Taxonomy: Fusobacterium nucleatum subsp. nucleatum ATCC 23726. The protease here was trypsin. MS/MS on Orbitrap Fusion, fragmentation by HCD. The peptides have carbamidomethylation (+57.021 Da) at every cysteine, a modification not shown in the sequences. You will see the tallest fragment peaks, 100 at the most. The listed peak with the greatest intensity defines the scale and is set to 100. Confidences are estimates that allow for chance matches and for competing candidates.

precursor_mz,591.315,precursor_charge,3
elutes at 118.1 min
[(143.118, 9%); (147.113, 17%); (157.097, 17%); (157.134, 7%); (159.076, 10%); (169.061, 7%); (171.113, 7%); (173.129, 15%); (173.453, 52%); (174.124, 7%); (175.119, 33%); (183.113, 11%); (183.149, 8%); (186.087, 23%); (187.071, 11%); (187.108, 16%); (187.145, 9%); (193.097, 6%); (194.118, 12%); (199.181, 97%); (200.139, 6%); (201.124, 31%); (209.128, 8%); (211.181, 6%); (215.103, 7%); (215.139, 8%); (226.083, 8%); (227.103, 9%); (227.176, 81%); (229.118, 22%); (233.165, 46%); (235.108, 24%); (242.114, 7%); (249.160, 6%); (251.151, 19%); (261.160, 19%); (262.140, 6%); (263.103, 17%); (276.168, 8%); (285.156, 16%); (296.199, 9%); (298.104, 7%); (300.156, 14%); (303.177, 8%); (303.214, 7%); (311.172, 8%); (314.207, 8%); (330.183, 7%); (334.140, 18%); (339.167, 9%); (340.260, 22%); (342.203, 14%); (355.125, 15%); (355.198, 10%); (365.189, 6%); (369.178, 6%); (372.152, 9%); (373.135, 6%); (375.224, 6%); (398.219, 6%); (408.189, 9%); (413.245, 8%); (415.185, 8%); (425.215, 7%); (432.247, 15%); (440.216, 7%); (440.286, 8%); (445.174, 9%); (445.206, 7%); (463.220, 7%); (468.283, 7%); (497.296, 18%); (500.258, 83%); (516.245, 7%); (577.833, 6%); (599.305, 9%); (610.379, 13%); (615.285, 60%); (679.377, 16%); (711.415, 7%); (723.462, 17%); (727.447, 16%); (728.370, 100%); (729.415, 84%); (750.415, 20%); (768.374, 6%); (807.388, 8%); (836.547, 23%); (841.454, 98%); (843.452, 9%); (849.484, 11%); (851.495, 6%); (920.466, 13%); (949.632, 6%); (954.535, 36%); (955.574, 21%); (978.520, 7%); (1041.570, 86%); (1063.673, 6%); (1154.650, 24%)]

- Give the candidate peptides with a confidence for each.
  {"VGQADFLSIIIDSHTR": 0.99}

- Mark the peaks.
  y(1)	175.119
y(2)	276.168
y(4)	500.258
y(5)	615.285
y(6)	728.370
y(7)	841.454
y(8)	954.535
y(9)	1041.570
y(10)	1154.650
y(10)++	577.833
b(2)	157.097
b(3)	285.156
b(4)-NH3	339.167
LSI-H2O internal	296.199
LSI internal	314.207
ADF internal	334.140
III internal	340.260
IID internal	342.203
GQAD internal	372.152
DFLS internal	463.220

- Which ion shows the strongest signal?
  m/z 728.370, ion y(6), the last 6 residues (IDSHTR), charge 1+.

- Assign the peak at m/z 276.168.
  The m/z 276.168 peak is y(2), meaning the last 2 residues (TR), charge 1+.